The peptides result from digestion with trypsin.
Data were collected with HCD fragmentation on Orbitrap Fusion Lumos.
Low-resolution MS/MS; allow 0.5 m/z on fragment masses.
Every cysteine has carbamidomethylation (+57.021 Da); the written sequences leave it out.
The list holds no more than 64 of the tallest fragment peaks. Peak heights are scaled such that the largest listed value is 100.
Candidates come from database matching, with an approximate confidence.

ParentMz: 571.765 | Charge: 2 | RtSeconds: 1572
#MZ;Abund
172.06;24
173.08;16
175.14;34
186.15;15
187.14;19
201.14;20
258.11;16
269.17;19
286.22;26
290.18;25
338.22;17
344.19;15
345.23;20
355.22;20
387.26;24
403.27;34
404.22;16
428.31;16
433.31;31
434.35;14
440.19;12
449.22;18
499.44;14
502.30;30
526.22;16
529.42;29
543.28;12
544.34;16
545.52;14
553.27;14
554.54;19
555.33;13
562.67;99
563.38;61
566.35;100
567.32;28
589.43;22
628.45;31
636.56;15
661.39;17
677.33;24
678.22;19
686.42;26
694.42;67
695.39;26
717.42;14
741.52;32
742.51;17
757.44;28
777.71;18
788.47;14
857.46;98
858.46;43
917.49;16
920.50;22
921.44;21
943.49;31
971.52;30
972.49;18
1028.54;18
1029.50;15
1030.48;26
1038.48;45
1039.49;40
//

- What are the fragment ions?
  b(2) (172.06), y(1) (175.14), a(3) (258.11), b(3)-NH3 (269.17), b(3) (286.22), y(2) (290.18), y(3) (403.27), b(4) (449.22), precursor-H2O++ (562.67), y(4) (566.35), y(4) iso1 (567.32), y(5)-NH3 (677.33), y(5) (694.42), y(5) iso1 (695.39), y(6) (857.46), y(6) iso1 (858.46), y(7) (971.52), y(7) iso1 (972.49), y(8) (1028.54), y(8) iso1 (1029.50)

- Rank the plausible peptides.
  NGNYQYIDR (0.99)

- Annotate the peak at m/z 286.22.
  The peak at m/z 286.22 is assigned to b(3), which represents the first 3 residues (NGN), charge 1+.